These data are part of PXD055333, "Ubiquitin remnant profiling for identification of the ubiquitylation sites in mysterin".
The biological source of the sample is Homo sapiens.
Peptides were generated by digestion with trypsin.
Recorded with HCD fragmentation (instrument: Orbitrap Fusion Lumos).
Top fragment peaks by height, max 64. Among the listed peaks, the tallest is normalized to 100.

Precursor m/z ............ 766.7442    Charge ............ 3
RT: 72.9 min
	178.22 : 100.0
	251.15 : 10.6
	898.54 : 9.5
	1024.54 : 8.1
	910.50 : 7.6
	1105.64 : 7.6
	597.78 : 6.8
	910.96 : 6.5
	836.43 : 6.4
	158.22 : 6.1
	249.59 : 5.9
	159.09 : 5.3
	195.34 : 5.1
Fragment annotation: 898.54 (y8); 910.50 (y14 2+); 1024.54 (y16 2+ +DL); 251.15 (b2 +LH); 836.43 (b13 2+); 159.09 (imm(W))
Peptide matches:
1. LHDLYWQAMK(gg)TLGVQRPK - low, 60%
Precursor neutral mass: 2297.211 Da